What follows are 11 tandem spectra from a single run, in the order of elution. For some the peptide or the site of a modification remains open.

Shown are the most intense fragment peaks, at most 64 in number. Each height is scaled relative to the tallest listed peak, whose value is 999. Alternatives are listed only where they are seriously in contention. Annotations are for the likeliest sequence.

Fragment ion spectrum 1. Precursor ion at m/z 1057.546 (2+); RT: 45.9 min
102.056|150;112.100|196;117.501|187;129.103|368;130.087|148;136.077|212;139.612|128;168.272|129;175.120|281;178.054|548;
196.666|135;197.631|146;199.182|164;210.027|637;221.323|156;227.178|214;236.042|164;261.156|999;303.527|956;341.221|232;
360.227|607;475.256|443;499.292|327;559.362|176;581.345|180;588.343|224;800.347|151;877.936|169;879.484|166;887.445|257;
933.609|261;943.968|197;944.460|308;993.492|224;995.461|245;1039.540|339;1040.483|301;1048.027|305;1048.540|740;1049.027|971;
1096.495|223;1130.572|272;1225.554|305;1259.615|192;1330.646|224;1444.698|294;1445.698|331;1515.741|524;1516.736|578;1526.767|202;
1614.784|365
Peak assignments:
261.156  y_2
360.227  y_3
475.256  y_4
588.343  y_5
1130.572  y_9
1259.615  y_10
1330.646  y_11
1444.698  y_12
1515.741  y_13
1614.784  y_14
943.968  y_17++
227.178  b_2
341.221  b_3
499.292  b_5
129.103  y_1-H2O
130.087  y_1-NH3
877.936  y_16-H2O++
199.182  a_2
1048.540  p-NH3++
102.056  Imm-E
136.077  Imm-Y
1445.698  y_12 isotope
1516.736  y_13 isotope
Proposed peptide: LLNSAVANAEHNYQLDVNK at M+1 (0.99)
Calculated monoisotopic mass: 2112.0600 Da
Backbone bonds with an ion: 12 of 18
Neutral mass: 2113.077 Da (M+1 peak)

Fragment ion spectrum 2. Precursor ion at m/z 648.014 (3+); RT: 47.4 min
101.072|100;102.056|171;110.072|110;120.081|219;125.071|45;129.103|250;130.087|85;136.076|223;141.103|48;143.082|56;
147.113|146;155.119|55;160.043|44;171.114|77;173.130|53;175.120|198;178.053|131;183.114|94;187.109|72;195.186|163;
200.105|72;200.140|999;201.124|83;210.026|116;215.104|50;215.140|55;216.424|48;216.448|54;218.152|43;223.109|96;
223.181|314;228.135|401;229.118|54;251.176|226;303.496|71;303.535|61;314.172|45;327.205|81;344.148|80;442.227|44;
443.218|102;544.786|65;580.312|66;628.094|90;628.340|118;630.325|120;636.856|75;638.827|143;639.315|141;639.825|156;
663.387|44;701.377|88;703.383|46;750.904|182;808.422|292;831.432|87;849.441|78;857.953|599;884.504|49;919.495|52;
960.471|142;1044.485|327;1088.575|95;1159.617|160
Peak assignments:
175.120  y_1
703.383  y_6
831.432  y_7
960.471  y_8
1088.575  y_9
544.786  y_9++
1159.617  y_10
580.312  y_10++
636.856  y_11++
701.377  y_12++
750.904  y_13++
808.422  y_14++
857.953  y_15++
228.135  b_2
327.205  b_3
442.227  b_4
628.340  y_11-NH3++
849.441  y_15-NH3++
200.140  a_2
187.109  int. VD-CO
201.124  int. VE-CO
215.104  int. VD
229.118  int. VE
314.172  int. VDV
344.148  int. DVE
443.218  int. VDVE
101.072  Imm-Q
102.056  Imm-E
Proposed peptide: NIVDVEIAKEQQTN[Deamidated]ALR (0.55); or NIVDVEIAKEQQ[Deamidated]TNALR (0.35)
Neutral mass: 1941.020 Da

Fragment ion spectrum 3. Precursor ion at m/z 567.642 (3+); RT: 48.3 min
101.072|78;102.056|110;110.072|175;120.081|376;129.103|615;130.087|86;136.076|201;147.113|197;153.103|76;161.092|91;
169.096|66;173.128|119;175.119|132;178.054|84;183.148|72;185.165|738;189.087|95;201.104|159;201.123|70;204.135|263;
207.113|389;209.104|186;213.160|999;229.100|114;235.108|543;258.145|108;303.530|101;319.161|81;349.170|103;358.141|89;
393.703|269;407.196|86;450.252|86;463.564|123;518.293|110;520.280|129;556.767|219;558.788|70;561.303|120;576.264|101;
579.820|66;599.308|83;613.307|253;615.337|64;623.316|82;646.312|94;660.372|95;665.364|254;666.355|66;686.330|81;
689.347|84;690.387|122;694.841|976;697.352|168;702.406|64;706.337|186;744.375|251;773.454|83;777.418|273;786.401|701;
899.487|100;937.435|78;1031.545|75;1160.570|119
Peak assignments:
147.113  y_1
204.135  y_2
319.161  y_3
561.303  y_5
660.372  y_6
773.454  y_7
1031.545  y_9
1160.570  y_10
646.312  y_11++
694.841  y_12++
463.564  y_12+++
744.375  y_13++
213.160  b_2
129.103  y_1-H2O
130.087  y_1-NH3
686.330  y_12-NH3++
185.165  a_2
358.141  int. PME
102.056  Imm-E
Proposed peptide: VLVPMEEELVNKDGK at M+1 (0.70); or VLVPMEEEIVNKDGK at M+1 (0.30)
Neutral mass: 1699.904 Da (M+1 peak)

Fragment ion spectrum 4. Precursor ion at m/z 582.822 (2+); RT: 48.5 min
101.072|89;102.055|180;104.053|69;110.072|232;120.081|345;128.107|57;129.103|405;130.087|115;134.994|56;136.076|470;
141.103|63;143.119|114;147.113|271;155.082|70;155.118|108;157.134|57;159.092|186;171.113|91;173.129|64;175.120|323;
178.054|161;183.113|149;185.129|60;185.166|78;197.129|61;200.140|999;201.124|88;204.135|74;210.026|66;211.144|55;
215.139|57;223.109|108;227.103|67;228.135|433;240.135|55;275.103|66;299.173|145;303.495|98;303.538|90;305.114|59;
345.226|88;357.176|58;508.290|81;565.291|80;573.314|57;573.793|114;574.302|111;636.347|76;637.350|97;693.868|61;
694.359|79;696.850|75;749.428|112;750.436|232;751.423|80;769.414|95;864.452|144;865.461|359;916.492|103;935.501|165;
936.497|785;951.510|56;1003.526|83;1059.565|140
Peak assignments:
175.120  y_1
345.226  y_3
508.290  y_4
636.347  y_5
749.428  y_6
864.452  y_7
935.501  y_8
228.135  b_2
299.173  b_3
200.140  a_2
357.176  int. DLQ
101.072  Imm-Q
136.076  Imm-Y
637.350  y_5 isotope
750.436  y_6 isotope
865.461  y_7 isotope
936.497  y_8 isotope
Proposed peptide: NLADLQYGIR at M+2 (0.99)
Calculated monoisotopic mass: 1161.6142 Da
Backbone bonds with an ion: 7 of 9
Neutral mass: 1163.629 Da (M+2 peak)

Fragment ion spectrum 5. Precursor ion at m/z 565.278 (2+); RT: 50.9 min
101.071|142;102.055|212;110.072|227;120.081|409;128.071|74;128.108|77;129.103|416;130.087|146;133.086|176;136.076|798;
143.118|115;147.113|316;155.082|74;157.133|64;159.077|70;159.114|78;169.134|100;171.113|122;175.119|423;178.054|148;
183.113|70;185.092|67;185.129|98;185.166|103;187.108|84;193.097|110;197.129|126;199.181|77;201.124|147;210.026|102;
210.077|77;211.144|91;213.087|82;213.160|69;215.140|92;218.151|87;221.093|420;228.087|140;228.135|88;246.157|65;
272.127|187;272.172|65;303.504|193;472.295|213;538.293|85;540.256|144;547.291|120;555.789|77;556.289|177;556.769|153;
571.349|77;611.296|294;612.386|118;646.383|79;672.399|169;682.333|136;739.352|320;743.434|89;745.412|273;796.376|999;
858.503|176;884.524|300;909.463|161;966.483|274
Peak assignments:
175.119  y_1
540.256  y_3
611.296  y_4
682.333  y_5
739.352  y_6
796.376  y_7
909.463  y_8
966.483  y_9
221.093  b_2
193.097  a_2
556.769  p-NH3++
143.118  int. GL-CO
171.113  int. GL
228.135  int. GLG
120.081  Imm-F
136.076  Imm-Y
Proposed peptide: YGLGGAAFW[Dioxidation]R (0.90)
Calculated monoisotopic mass: 1128.5352 Da
Backbone bonds with an ion: 8 of 9
Neutral mass: 1128.541 Da

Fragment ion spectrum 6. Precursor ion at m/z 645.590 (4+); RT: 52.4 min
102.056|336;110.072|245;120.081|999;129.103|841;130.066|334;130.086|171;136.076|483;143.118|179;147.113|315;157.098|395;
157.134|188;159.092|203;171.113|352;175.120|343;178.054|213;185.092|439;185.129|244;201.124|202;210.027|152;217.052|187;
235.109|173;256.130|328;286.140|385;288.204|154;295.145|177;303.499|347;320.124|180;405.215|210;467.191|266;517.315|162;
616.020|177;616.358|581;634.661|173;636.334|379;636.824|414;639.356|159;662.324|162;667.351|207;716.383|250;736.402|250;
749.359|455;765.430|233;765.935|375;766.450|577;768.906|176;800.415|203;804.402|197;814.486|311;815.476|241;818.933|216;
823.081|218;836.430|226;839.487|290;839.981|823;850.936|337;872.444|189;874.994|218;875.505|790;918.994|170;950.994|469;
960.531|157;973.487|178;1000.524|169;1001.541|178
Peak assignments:
147.113  y_1
973.487  y_9
800.415  y_15++
850.936  y_16++
950.994  y_18++
1000.524  y_19++
667.351  y_19+++
716.383  y_20+++
157.098  b_2
286.140  b_3
130.086  y_1-NH3
818.933  y_16-CH4SO++
918.994  y_18-CH4SO++
129.103  a_2
102.056  Imm-E
110.072  Imm-H
120.081  Imm-F
Proposed peptide: VGEFFVTVTGNKDVITGAHIAQ[Deamidated]M[Oxidation]K (0.75); or something unlisted (0.25)
Neutral mass: 2578.331 Da

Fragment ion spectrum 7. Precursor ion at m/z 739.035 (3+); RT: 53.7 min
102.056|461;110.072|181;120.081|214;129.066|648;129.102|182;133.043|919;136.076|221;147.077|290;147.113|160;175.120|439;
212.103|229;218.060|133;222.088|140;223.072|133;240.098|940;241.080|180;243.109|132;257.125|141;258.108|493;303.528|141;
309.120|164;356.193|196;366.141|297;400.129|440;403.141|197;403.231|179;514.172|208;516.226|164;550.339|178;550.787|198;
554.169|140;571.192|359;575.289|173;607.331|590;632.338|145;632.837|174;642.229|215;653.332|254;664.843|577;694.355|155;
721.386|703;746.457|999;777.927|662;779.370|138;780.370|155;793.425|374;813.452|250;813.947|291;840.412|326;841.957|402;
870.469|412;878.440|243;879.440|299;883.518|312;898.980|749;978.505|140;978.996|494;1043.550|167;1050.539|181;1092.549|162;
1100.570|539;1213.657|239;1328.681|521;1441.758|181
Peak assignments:
175.120  y_1
550.339  y_4
746.457  y_6
883.518  y_7
1043.550  y_8
1100.570  y_9
550.787  y_9++
1213.657  y_10
607.331  y_10++
1328.681  y_11
664.843  y_11++
1441.758  y_12
721.386  y_12++
777.927  y_13++
813.452  y_14++
841.957  y_15++
870.469  y_16++
898.980  y_17++
978.996  y_18++
258.108  b_2
240.098  b_2-H2O
241.080  b_2-NH3
400.129  b_3-H2O
514.172  b_5-H2O
571.192  b_6-H2O
642.229  b_7-H2O
102.056  a_1
129.066  int. GA
218.060  int. C[Carbamidomethyl]G
243.109  int. GGGA
403.141  int. QC[Carbamidomethyl]GG
110.072  Imm-H
133.043  Imm-C(cam)
136.076  Imm-Y
813.947  y_14++ isotope
Proposed peptide: EQC[Carbamidomethyl]GGGALIDLGC[Carbamidomethyl]HPVYLVR at M+1 (0.99)
Calculated monoisotopic mass: 2213.0721 Da
Backbone bonds with an ion: 15 of 19
Neutral mass: 2214.083 Da (M+1 peak)

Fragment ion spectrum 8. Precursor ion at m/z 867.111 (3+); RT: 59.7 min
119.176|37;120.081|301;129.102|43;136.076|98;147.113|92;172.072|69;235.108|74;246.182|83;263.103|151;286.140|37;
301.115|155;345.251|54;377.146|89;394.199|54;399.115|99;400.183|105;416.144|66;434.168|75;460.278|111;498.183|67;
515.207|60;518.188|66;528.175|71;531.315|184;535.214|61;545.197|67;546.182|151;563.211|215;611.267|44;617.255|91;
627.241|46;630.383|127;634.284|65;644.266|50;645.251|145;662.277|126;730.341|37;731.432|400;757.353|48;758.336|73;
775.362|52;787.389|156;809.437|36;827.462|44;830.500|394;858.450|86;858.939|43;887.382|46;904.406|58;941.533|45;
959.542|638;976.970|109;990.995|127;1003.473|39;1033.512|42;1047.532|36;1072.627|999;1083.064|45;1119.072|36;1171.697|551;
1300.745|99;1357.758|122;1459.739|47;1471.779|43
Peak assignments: none
Proposed peptide: unassigned
Neutral mass: 2598.311 Da

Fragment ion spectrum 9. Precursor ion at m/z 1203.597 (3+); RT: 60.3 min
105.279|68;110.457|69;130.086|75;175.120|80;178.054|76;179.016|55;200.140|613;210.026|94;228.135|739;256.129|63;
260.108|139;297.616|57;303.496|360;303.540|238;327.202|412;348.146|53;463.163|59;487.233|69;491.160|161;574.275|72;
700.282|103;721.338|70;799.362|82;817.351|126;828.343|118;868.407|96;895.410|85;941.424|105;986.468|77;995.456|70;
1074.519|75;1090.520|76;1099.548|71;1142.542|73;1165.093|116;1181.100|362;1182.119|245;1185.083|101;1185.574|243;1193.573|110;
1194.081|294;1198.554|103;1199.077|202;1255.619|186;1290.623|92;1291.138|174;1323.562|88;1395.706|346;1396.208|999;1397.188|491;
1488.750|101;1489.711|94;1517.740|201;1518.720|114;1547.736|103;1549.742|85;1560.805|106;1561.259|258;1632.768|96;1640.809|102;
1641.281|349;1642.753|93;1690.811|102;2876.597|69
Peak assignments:
721.338  y_5
868.407  y_6
1193.573  y_9
1547.736  y_12
1199.077  y_20++
1255.619  y_21++
1291.138  y_22++
1396.208  y_24++
1517.740  y_27++
1561.259  y_28++
1641.281  y_29++
1690.811  y_30++
228.135  b_2
327.202  b_3
487.233  b_4
574.275  b_5
817.351  b_8
130.086  y_1-NH3
1632.768  y_29-NH3++
799.362  b_8-H2O
200.140  a_2
260.108  int. VC[Carbamidomethyl]
Proposed peptide: NIVC[Carbamidomethyl]SGGEPLAITDN[Deamidated]LNFGSPEKPEVFWQMEK at M+1 (0.45); or NIVC[Carbamidomethyl]SGGEPLAITDNLN[Deamidated]FGSPEKPEVFWQMEK at M+1 (0.45)
Neutral mass: 3607.769 Da (M+1 peak)

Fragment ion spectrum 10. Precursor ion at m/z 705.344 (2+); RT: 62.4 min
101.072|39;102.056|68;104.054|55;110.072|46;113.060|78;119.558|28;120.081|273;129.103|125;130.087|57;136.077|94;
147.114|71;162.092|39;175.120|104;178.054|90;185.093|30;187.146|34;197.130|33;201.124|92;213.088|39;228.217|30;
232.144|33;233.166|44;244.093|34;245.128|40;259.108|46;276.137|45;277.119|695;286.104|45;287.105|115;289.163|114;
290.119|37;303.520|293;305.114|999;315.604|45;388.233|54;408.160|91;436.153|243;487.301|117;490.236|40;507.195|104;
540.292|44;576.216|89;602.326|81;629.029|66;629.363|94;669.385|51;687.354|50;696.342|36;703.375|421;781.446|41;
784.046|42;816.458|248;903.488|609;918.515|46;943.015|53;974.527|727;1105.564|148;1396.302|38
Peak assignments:
175.120  y_1
232.144  y_2
289.163  y_3
388.233  y_4
487.301  y_5
602.326  y_6
703.375  y_7
816.458  y_8
903.488  y_9
974.527  y_10
1105.564  y_11
305.114  b_2
436.153  b_3
507.195  b_4
287.105  b_2-H2O
576.216  b_5-H2O
277.119  a_2
408.160  a_3
696.342  p-H2O++
201.124  int. SI
290.119  int. MAS
104.054  Imm-M
120.081  Imm-F
Proposed peptide: [Acetyl]-DFMASITDVVGGR (0.75); or something unlisted (0.25)
Neutral mass: 1408.673 Da

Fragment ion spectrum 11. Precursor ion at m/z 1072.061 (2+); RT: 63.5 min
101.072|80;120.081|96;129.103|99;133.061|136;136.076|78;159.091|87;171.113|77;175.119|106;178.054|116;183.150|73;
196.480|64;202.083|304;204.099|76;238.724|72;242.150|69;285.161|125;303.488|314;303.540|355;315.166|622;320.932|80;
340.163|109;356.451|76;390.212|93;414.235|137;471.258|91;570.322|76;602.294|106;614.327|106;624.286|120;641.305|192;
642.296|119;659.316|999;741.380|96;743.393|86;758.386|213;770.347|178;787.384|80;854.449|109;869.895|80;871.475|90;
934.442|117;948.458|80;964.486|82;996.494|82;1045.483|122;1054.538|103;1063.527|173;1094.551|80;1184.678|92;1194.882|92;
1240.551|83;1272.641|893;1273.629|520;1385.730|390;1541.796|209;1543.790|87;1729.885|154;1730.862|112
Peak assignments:
390.212  y_3
787.384  y_7
934.442  y_8
1272.641  y_11
1385.730  y_12
1541.796  y_14
1729.885  y_16
202.083  b_2
315.166  b_3
414.235  b_4
471.258  b_5
602.294  b_6
659.316  b_7
758.386  b_8
871.475  b_9
129.103  y_1-H2O
770.347  y_7-NH3
1045.483  y_9-NH3
641.305  b_7-H2O
642.296  b_7-NH3
854.449  b_9-NH3
1063.527  p-NH3++
242.150  int. LQ
614.327  int. PLQFQ
101.072  Imm-Q
120.081  Imm-F
159.091  Imm-W
Proposed peptide: SNLVGMGVLPLQFQPGN[Deamidated]GWK (0.95)
Calculated monoisotopic mass: 2142.0932 Da
Backbone bonds with an ion: 11 of 19
Neutral mass: 2142.107 Da

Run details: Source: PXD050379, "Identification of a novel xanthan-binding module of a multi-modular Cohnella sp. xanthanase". The material is from Cohnella sp. Protease for the digest: trypsin. Fragment spectra were generated by HCD and measured on Q Exactive HF.